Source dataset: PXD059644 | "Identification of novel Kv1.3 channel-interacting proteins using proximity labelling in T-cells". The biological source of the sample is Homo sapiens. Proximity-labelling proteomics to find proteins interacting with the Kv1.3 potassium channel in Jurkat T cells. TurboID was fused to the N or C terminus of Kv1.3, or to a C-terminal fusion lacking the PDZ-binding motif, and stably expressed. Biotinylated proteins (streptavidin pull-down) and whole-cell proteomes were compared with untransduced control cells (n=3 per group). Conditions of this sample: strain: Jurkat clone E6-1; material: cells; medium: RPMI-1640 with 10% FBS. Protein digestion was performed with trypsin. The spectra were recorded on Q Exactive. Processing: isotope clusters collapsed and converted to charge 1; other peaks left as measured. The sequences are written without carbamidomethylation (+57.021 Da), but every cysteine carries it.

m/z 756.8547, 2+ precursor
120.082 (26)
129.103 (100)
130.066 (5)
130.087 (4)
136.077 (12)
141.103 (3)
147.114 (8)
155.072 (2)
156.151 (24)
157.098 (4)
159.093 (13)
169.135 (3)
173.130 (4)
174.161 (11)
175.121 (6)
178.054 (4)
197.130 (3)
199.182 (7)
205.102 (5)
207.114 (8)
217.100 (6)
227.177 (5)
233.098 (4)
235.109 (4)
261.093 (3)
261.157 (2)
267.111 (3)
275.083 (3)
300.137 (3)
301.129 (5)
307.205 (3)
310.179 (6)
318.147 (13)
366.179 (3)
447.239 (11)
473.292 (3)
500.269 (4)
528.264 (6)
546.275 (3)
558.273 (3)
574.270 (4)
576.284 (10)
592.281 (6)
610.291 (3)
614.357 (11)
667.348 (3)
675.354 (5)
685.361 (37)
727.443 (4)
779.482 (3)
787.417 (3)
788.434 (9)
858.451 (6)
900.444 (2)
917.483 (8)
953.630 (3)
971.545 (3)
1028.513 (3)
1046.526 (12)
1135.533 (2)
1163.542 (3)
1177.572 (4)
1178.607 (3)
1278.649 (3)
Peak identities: y1-H2O 129.10 | immonium F 120.08 | b3-H2O 318.15 | y8 1046.53 | immonium Y 136.08 | y3 447.24 | y4 576.28 | y6 788.43 | y1 147.11 | y7 917.48 | a2 207.11 | b2-H2O 217.10 | y2 310.18 | y5 675.35 | b2 235.11 | y1-NH3 130.09 | y9 1177.57 | y8-H2O 1028.51 | y4-H2O 558.27 | internal VEH 366.18
ID: FSTMEELVEHYK [very high]
Explained intensity: 52%; Bonds covered: 10 of 11; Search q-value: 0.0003; Source protein: SH2/SH3 adapter protein NCK1 (NCK1, P16333); Species: Homo sapiens; Residues whose order the peaks leave open: F1-S2